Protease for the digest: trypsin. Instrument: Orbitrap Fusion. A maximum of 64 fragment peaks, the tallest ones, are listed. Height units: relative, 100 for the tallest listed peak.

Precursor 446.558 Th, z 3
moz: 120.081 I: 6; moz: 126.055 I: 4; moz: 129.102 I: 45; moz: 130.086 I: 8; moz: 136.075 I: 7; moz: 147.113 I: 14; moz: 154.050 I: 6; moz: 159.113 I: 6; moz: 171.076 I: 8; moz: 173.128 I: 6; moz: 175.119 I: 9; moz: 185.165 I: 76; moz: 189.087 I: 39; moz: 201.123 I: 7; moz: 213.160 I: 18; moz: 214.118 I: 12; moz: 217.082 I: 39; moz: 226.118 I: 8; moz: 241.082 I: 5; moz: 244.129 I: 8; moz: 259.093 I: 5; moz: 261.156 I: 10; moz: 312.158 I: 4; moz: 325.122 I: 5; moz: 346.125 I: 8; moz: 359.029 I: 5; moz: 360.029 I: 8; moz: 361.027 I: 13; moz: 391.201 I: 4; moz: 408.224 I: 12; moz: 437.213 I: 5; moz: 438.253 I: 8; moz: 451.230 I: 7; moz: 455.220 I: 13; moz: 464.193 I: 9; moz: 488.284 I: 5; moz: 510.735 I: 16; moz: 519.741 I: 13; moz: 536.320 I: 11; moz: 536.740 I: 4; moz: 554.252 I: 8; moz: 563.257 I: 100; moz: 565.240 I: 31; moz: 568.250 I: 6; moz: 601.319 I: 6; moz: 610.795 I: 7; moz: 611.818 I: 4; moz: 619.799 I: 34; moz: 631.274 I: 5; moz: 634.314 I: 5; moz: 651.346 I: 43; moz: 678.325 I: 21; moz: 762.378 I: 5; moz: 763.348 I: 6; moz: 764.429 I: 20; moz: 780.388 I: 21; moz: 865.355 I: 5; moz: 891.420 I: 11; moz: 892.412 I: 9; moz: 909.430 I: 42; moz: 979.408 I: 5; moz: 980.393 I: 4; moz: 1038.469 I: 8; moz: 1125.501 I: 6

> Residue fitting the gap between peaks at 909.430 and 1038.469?
gap=129.039; residue=glutamate (E); residue mass=129.043

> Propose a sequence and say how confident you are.
VLSEEEDKFNK
Match confidence: 0.99

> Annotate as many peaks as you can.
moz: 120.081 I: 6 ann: Imm-F; moz: 126.055 I: 4 ann: ?; moz: 129.102 I: 45 ann: y1-H2O+; moz: 130.086 I: 8 ann: y1-NH3+; moz: 136.075 I: 7 ann: ?; moz: 147.113 I: 14 ann: y1+; moz: 154.050 I: 6 ann: ?; moz: 159.113 I: 6 ann: ?; moz: 171.076 I: 8 ann: ?; moz: 173.128 I: 6 ann: internal-LS-CO; moz: 175.119 I: 9 ann: ?; moz: 185.165 I: 76 ann: a2+; moz: 189.087 I: 39 ann: internal-SE-CO; moz: 201.123 I: 7 ann: internal-LS; moz: 213.160 I: 18 ann: b2+; moz: 214.118 I: 12 ann: ?; moz: 217.082 I: 39 ann: internal-SE; moz: 226.118 I: 8 ann: ?; moz: 241.082 I: 5 ann: internal-EE-H2O; moz: 244.129 I: 8 ann: y2-NH3+; moz: 259.093 I: 5 ann: internal-EE; moz: 261.156 I: 10 ann: y2+; moz: 312.158 I: 4 ann: ?; moz: 325.122 I: 5 ann: ?; moz: 346.125 I: 8 ann: internal-SEE; moz: 359.029 I: 5 ann: ?; moz: 360.029 I: 8 ann: ?; moz: 361.027 I: 13 ann: ?; moz: 391.201 I: 4 ann: y3-NH3+; moz: 408.224 I: 12 ann: y3+; moz: 437.213 I: 5 ann: ?; moz: 438.253 I: 8 ann: ?; moz: 451.230 I: 7 ann: ?; moz: 455.220 I: 13 ann: y7++; moz: 464.193 I: 9 ann: ?; moz: 488.284 I: 5 ann: ?; moz: 510.735 I: 16 ann: y8-H2O++; moz: 519.741 I: 13 ann: y8++; moz: 536.320 I: 11 ann: y4+; moz: 536.740 I: 4 ann: ?; moz: 554.252 I: 8 ann: y9-H2O++; moz: 563.257 I: 100 ann: y9++; moz: 565.240 I: 31 ann: ?; moz: 568.250 I: 6 ann: ?; moz: 601.319 I: 6 ann: ?; moz: 610.795 I: 7 ann: y10-H2O++; moz: 611.818 I: 4 ann: ?; moz: 619.799 I: 34 ann: y10++; moz: 631.274 I: 5 ann: ?; moz: 634.314 I: 5 ann: y5-NH3+; moz: 651.346 I: 43 ann: y5+; moz: 678.325 I: 21 ann: ?; moz: 762.378 I: 5 ann: y6-H2O+; moz: 763.348 I: 6 ann: ?; moz: 764.429 I: 20 ann: ?; moz: 780.388 I: 21 ann: y6+; moz: 865.355 I: 5 ann: ?; moz: 891.420 I: 11 ann: y7-H2O+; moz: 892.412 I: 9 ann: y7-NH3+; moz: 909.430 I: 42 ann: y7+; moz: 979.408 I: 5 ann: ?; moz: 980.393 I: 4 ann: ?; moz: 1038.469 I: 8 ann: y8+; moz: 1125.501 I: 6 ann: y9+

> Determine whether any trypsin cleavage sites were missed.
Cleavage was missed after K8, for a total of 1.